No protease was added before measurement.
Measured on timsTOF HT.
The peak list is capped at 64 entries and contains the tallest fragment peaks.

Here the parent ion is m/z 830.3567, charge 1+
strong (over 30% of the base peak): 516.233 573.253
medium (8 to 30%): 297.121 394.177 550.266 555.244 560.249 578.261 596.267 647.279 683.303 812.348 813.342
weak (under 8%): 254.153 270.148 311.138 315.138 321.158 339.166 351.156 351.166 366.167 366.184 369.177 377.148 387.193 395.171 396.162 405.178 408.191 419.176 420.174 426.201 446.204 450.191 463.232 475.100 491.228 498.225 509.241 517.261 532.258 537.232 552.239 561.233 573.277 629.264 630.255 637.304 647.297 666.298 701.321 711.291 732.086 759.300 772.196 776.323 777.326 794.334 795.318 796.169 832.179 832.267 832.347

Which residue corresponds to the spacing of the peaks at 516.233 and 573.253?
Gap: 57.020 | Match: glycine (G) | Residue mass: 57.021

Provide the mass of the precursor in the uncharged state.
Multiplying (m/z − 1.00728) by 1 gives a neutral mass of 829.349 Da.

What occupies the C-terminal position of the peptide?
Glutamate, written E.

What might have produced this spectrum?
EQGPPSSE
Estimated probability: 99%

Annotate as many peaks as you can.
419.176 [y4+]; 516.233 [y5+]; 573.253 [y6+]; 701.321 [y7+]; 509.241 [b5+]; 596.267 [b6+]; 683.303 [b7+]; 498.225 [y5-H2O+]; 555.244 [y6-H2O+]; 394.177 [b4-H2O+]; 491.228 [b5-H2O+]; 578.261 [b6-H2O+]; 812.348 [precursor-H2O+]; 813.342 [precursor-NH3+]; 339.166 [internal-GPPS]; 369.177 [internal-PPSS]

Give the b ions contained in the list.
b5, b6 and b7.